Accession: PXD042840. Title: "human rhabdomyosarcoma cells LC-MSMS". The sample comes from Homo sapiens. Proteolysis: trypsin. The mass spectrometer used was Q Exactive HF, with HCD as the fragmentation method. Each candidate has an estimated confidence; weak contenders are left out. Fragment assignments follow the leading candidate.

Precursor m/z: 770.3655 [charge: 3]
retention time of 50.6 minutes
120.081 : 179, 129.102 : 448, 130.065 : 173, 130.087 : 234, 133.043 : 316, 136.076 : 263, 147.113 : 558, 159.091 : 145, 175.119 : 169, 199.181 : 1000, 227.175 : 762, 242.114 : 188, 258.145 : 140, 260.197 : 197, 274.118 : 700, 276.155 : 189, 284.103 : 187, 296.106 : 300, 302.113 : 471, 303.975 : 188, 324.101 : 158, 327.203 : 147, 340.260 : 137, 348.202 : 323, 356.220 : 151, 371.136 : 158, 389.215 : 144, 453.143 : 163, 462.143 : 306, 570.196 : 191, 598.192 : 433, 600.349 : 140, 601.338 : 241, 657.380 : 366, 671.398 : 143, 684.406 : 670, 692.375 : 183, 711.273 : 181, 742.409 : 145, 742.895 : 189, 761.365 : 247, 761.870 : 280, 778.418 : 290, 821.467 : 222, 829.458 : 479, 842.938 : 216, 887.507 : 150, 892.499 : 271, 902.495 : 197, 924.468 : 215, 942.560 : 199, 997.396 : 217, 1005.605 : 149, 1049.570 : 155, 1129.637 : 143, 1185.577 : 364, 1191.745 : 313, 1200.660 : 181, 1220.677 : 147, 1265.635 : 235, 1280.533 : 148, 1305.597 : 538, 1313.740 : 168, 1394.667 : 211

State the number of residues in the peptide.
It contains 19 residues.

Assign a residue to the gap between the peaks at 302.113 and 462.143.
The residue matching the gap of 160.030 is cysteine (C) with carbamidomethylation, residue mass 160.031.

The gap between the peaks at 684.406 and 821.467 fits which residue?
That is a gap of 137.061, so it matches histidine (H) (residue mass 137.059).

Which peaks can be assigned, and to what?
147.113 = y1 +K; 684.406 = y6; 821.467 = y7 +H; 892.499 = y8 +A; 1220.677 = y11 +SQL; 692.375 = y12(2+) +Y; 742.895 = y13(2+) +T; 778.418 = y14(2+) +A; 842.938 = y15(2+) +E; 924.468 = y16(2+) +Y; 302.113 = b2 +DW; 462.143 = b3 +C[+57.0215]; 129.102 = y1-18; 130.087 = y1-17; 284.103 = b2-18; 274.118 = a2; 348.202 = int(HPI); 453.143 = int(C[+57.0215]YE); 133.043 = immonium C(cam); 136.076 = immonium Y; 159.091 = immonium W

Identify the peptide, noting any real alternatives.
DWC[+57.0215]YEATYSQLAHPIQQAK (confident)

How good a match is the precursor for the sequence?
Error in ppm: +7.1 (calculated m/z 770.3600).

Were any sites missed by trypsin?
Missed cleavages: none.

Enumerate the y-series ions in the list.
y1, y6, y7, y8, y11, y12, y13, y14, y15 and y16.